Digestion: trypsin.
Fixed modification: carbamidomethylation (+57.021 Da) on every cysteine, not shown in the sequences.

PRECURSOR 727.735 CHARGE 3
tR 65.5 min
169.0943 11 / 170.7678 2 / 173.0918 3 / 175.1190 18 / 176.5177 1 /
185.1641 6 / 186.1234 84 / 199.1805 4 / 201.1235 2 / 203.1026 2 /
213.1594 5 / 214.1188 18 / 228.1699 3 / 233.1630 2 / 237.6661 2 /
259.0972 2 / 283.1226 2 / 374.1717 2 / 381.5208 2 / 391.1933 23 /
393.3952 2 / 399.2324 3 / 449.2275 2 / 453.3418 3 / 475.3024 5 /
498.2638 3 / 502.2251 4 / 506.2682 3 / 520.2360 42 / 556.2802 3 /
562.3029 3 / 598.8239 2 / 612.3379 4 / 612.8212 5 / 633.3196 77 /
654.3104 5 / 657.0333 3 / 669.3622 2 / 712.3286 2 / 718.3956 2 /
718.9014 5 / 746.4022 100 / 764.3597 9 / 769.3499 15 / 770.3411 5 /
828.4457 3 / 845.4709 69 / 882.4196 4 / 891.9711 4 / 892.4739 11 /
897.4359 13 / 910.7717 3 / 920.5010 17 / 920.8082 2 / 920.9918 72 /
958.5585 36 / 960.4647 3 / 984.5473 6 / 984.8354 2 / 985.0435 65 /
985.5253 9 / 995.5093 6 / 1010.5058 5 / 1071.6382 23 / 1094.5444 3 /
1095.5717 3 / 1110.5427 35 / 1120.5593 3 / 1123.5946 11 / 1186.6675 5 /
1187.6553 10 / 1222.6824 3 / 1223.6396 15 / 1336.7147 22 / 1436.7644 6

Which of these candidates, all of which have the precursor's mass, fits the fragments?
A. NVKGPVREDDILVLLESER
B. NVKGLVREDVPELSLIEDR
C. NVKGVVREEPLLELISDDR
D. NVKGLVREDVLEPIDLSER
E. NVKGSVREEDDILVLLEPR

A, namely NVKGPVREDDILVLLESER. Ion matches (b and y): 20 for A, 8 for B, 6 for C, 7 for D and 6 for E.

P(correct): 99%
Peak annotations: y6 (746.4022) | a2 (186.1234) | y5 (633.3196) | y7 (845.4709) | y4 (520.2360) | y8 (958.5585) | b10 (1110.5427) | y3 (391.1933) | y9 (1071.6382) | b12 (1336.7147) | y1 (175.1190) | b2 (214.1188) | y16^2 (920.5010) | b11 (1223.6396) | b9 (995.5093) | int. LV-28 (185.1641) | y17^2 (984.5473) | int. LV (213.1594) | y10 (1186.6675) | y15^2 (891.9711) | y4-18 (502.2251) | b9^2 (498.2638) | b4 (399.2324) | int. VK (228.1699) | y7-17 (828.4457) | b13^2 (718.3956) | y3-17 (374.1717) | int. PVREDD (712.3286)